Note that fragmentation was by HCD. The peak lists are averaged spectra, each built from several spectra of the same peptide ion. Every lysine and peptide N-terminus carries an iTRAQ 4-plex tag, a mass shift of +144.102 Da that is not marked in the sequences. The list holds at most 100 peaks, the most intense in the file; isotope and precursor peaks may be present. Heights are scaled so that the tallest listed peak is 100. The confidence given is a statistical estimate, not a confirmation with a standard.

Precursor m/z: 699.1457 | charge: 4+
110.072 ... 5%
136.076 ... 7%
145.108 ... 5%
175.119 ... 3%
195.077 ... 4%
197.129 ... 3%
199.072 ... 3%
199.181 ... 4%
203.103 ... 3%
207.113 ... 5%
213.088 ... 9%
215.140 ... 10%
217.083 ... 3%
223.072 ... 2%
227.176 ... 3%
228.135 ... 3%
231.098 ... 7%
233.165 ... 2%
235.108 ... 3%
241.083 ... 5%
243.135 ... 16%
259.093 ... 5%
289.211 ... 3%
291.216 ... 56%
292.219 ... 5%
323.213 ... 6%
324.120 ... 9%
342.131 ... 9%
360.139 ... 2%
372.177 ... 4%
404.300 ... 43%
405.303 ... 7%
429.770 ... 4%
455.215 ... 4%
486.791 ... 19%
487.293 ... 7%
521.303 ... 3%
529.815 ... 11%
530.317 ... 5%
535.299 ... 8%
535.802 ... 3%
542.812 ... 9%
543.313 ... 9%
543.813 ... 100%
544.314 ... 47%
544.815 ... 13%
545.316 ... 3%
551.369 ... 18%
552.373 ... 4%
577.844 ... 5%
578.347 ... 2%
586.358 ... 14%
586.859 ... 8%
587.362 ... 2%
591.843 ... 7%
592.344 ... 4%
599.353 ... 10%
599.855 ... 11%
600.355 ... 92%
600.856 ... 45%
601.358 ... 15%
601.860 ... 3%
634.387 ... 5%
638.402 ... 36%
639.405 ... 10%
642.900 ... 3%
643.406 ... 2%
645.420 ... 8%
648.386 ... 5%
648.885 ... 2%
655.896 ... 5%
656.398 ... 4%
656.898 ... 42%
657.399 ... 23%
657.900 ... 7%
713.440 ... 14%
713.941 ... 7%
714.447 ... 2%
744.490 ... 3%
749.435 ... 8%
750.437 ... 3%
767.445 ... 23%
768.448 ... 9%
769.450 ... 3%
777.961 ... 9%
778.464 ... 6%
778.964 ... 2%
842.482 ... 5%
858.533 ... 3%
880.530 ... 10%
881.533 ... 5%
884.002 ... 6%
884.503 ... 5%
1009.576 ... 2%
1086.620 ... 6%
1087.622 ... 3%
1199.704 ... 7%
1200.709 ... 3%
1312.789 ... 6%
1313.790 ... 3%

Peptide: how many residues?
The peptide is 20 residues long.

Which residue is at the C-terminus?
Lysine (K)

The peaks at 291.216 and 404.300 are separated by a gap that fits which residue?
gap=113.084; residue=leucine or isoleucine (L/I); residue mass=113.084

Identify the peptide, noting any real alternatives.
KIDVNNNLIIEETEIESFLK (99%)

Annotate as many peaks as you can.
| m/z | ion |
|---|---|
| 145.108 | cleaved tag |
| 199.072 | int(ES-H2O) |
| 199.181 | int(LI-CO) |
| 203.103 | int(ET-CO) |
| 207.113 | int(SF-CO) |
| 213.088 | int(ET-H2O) |
| 215.140 | int(IE-CO) |
| 217.083 | int(ES) |
| 227.176 | int(LI) |
| 228.135 | int(NL) |
| 231.098 | int(ET) |
| 235.108 | int(SF) |
| 241.083 | int(EE-H2O) |
| 243.135 | int(IE) |
| 259.093 | int(EE) |
| 291.216 | y1 |
| 292.219 | y1 M+1 |
| 323.213 | b3++ |
| 342.131 | int(EET-H2O) |
| 360.139 | int(EET) |
| 372.177 | int(IEE) |
| 404.300 | y2 |
| 405.303 | y2 M+1 |
| 429.770 | b5++ |
| 486.791 | b6++ |
| 487.293 | b6++ M+1 |
| 535.299 | b7-NH3++ |
| 535.802 | b7-NH3++ M+1 |
| 543.813 | b7++ |
| 544.314 | b7++ M+1 |
| 544.815 | b7++ M+2 |
| 545.316 | b7++ M+3 |
| 551.369 | y3 |
| 552.373 | y3 M+1 |
| 591.843 | b8-NH3++ |
| 592.344 | b8-NH3++ M+1 |
| 600.355 | b8++ |
| 600.856 | b8++ M+1 |
| 601.358 | b8++ M+2 |
| 601.860 | b8++ M+3 |
| 638.402 | y4 |
| 639.405 | y4 M+1 |
| 645.420 | b3 |
| 648.386 | b9-NH3++ |
| 648.885 | b9-NH3++ M+1 |
| 656.898 | b9++ |
| 657.399 | b9++ M+1 |
| 657.900 | b9++ M+2 |
| 713.440 | b10++ |
| 713.941 | b10++ M+1 |
| 714.447 | b10++ M+2 |
| 744.490 | b4 |
| 749.435 | y5-H2O |
| 750.437 | y5-H2O M+1 |
| 767.445 | y5 |
| 768.448 | y5 M+1 |
| 769.450 | y5 M+2 |
| 777.961 | b11++ |
| 778.464 | b11++ M+1 |
| 778.964 | b11++ M+2 |
| 842.482 | b12++ |
| 858.533 | b5 |
| 880.530 | y6 |
| 881.533 | y6 M+1 |
| 884.002 | b13-H2O++ |
| 884.503 | b13-H2O++ M+1 |
| 1009.576 | y7 |
| 1086.620 | b7 |
| 1087.622 | b7 M+1 |
| 1199.704 | b8 |
| 1200.709 | b8 M+1 |
| 1312.789 | b9 |
| 1313.790 | b9 M+1 |

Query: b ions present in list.
b3, b4, b5, b6, b7, b8, b9, b10, b11 and b12.

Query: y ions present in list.
y1, y2, y3, y4, y5, y6 and y7.

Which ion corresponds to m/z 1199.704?
Identity of m/z 1199.704: b8 - the first 8 residues (KIDVNNNL), charge 1+.